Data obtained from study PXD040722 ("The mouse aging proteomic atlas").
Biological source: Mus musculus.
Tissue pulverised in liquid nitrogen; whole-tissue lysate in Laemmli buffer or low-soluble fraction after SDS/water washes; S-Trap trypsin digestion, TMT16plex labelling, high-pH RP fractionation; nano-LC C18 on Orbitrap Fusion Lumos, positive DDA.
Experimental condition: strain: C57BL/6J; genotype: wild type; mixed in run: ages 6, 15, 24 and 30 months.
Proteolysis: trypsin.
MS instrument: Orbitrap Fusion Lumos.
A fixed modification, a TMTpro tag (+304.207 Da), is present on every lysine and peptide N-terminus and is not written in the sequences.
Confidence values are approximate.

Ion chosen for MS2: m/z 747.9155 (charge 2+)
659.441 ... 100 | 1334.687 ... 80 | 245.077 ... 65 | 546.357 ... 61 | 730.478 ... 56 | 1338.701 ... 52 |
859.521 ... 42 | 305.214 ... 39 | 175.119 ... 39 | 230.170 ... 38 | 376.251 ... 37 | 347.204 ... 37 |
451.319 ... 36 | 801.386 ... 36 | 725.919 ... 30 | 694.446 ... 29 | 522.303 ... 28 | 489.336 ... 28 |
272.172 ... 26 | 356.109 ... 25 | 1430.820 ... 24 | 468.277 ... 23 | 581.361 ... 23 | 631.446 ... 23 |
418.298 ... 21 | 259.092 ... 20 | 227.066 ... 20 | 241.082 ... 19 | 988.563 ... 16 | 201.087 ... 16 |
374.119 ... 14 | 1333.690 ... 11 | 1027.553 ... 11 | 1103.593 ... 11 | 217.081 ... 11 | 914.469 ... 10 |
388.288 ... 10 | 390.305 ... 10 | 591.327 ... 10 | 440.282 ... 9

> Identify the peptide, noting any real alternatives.
#1 YLIPNAGDATR, probability 99%

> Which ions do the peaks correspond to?
  175.119 y1
  305.214 tag ion
  347.204 y3
  440.282 a1
  468.277 b1
  581.361 b2
  694.446 b3
  801.386 y8
  914.469 y9
  1027.553 y10